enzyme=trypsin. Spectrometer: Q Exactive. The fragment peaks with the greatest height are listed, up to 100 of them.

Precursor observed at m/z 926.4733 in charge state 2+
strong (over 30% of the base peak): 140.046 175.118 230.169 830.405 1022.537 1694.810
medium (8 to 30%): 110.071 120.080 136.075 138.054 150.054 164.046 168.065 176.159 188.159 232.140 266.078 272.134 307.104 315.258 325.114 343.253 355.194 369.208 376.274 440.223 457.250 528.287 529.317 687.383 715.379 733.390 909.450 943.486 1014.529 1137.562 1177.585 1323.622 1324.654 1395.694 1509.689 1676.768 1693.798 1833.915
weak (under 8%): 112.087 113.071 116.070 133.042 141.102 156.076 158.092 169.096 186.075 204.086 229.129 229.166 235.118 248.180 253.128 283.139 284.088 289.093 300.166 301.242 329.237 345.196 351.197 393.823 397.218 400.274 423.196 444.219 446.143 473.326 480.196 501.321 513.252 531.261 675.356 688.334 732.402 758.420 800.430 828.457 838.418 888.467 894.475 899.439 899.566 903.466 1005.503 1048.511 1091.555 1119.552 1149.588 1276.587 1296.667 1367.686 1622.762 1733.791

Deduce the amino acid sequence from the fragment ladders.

For precursor m/z 926.4733 and charge 2+: neutral mass 1850.932 Da.

The y-ion series, read from the C-terminus, with a start of 19.018 (water plus a proton):
y1 175.118: +156.100 = R
y? 457.250: +282.132 = an unread stretch
y? 528.287: +71.037 = A
y? 675.356: +147.069 = F
y? 838.418: +163.062 = Y
y? 909.450: +71.032 = A
y? 1022.537: +113.087 = L/I
y? 1137.562: +115.025 = maybe D
y? 1323.622: +186.060 = possibly W, or A + D, or E + G (order not shown)
y? 1509.689: +186.067 = possibly W, or A + D, or E + G (order not shown)
End of the y ladder to MH+: 342.25 = L/I with the terminal +229.16

b series, read from the N-terminus, beginning at a proton (1.007):
b1 343.253: +342.246 = L/I with the terminal +229.16
b2 400.274: +57.021 = G
b3 529.317: +129.043 = E
b? 715.379: +186.062 = possibly W, or A + D, or E + G (order not shown)
b? 830.405: +115.026 = maybe D
b? 943.486: +113.081 = L/I
b? 1014.529: +71.043 = A
b? 1177.585: +163.056 = Y
b? 1324.654: +147.069 = F
b? 1395.694: +71.040 = A

The steps fix (+229.16)-LGE<gap 186.062><gap 115.026>LAYFA<gap 282.132>R, where a mass stands for residues that they leave open. Mass does not tell L from I, so L stands for either.

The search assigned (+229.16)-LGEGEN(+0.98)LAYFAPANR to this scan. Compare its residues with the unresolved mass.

The gap of 186.062 is GE, calculated 186.064.
The gap of 115.026 is N(+0.98), calculated 115.027.
The gap of 282.132 is PAN, calculated 282.133.
Whole peptide: calculated 1850.937 Da, measured 1850.932.

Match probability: 0.99
Interpreted peaks:
- 1022.537: y9
- 230.169: cleaved tag
- 830.405: b6
- 175.118: y1
- 343.253: b1
- 1509.689: y14
- 440.223: y4-NH3
- 315.258: a1
- 457.250: y4
- 529.317: b3
- 136.075: Y immonium
- 120.080: F immonium
- 715.379: b5
- 1137.562: y10
- 1014.529: b8
- 687.383: a5
- 1395.694: b11
- 1323.622: y12
- 909.450: y8
- 943.486: b7
- 1177.585: b9
- 1324.654: b10
- 528.287: y5
- 272.134: y2-NH3
- 501.321: a3
- 400.274: b2
- 838.418: y7
- 158.092: y1-NH3
- 675.356: y6
- 1005.503: y9-NH3
- 1149.588: a9
- 112.087: R-NH3 immonium
- 283.139: internal-PAN
- 169.096: internal-AP
- 1296.667: a10
- 141.102: internal-AP-CO